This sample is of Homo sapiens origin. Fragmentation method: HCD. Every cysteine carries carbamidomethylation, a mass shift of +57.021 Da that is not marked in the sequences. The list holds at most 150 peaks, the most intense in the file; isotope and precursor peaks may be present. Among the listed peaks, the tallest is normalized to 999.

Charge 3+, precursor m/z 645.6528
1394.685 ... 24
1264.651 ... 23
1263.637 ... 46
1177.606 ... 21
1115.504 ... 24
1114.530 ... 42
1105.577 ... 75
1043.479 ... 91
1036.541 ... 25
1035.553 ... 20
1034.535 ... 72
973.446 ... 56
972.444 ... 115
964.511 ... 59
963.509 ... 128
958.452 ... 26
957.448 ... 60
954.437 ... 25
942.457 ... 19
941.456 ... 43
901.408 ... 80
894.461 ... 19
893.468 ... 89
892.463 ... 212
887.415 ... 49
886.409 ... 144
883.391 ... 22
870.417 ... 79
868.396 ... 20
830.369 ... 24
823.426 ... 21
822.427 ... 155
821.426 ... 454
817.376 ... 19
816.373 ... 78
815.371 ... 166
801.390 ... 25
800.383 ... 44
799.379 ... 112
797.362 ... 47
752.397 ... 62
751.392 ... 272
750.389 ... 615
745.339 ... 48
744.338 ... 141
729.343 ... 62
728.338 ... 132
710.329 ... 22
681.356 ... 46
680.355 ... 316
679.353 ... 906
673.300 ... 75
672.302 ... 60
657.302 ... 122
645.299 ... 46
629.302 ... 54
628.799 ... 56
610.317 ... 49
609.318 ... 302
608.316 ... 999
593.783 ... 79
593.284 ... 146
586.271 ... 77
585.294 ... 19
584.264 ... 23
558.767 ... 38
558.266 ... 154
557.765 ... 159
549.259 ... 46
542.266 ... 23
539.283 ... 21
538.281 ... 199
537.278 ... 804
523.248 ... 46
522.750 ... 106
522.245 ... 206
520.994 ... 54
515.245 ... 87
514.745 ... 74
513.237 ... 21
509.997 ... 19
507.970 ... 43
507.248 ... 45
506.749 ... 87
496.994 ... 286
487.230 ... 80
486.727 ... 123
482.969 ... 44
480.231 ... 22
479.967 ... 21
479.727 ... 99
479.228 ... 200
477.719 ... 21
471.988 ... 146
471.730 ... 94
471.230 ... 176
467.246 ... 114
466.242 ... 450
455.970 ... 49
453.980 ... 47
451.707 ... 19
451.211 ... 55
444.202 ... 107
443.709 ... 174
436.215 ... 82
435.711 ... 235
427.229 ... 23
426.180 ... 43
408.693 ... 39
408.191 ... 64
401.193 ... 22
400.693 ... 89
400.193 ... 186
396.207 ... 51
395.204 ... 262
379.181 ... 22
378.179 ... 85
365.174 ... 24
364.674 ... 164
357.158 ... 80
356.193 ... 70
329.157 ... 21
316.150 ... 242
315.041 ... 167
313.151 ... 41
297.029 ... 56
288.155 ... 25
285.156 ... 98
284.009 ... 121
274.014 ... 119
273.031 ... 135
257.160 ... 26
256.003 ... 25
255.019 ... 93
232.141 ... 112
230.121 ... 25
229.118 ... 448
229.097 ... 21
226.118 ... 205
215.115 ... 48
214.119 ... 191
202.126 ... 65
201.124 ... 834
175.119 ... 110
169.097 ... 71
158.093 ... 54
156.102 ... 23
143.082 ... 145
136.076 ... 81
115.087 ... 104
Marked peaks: [(115.087, "internal-AA-28"), (136.076, "Y immonium"), (143.082, "internal-AA"), (158.093, "y1-17"), (175.119, "y1"), (201.124, "a2"), (202.126, "a2 iso1"), (214.119, "internal-AAA"), (215.115, "y2-17"), (226.118, "internal-PQ"), (229.118, "b2"), (230.121, "b2 iso1"), (232.141, "y2"), (285.156, "internal-AAAA"), (288.155, "a3"), (313.151, "internal-SPQ"), (316.150, "b3"), (357.158, "internal-PQM"), (378.179, "y3-17"), (379.181, "y3-17 iso1"), (395.204, "y3"), (396.207, "y3 iso1"), (466.242, "y4"), (467.246, "y4 iso1"), (537.278, "y5"), (538.281, "y5 iso1"), (539.283, "y5 iso2"), (608.316, "y6"), (609.318, "y6 iso1"), (610.317, "y6 iso2"), (672.302, "b6"), (679.353, "y7"), (680.355, "y7 iso1"), (681.356, "y7 iso2"), (750.389, "y8"), (751.392, "y8 iso1"), (752.397, "y8 iso2"), (821.426, "y9"), (822.427, "y9 iso1"), (823.426, "y9 iso2"), (830.369, "b8"), (883.391, "b9-18"), (892.463, "y10"), (893.468, "y10 iso1"), (901.408, "b9"), (954.437, "b10-18"), (963.509, "y11"), (964.511, "y11 iso1"), (972.444, "b10"), (973.446, "b10 iso1"), (1034.535, "y12"), (1043.479, "b11"), (1105.577, "y13"), (1114.530, "b12"), (1263.637, "y15"), (1264.651, "y15 iso1"), (1394.685, "y16")]
Sequences that fit:
1. N(deam)ISPQMSAAAAAAAAAAAYGR 0.99
Formula: C81H131N25O28S
Precursor mass error: +2.6 ppm
Share of listed intensity explained: 60%
Bonds covered: 17 of 20
Source protein: Transducin-like enhancer protein 4 (TLE4, Q04727)
Residues: 398-418
Residues whose order the peaks leave open: N1-I2, P4-Q5, S7-A8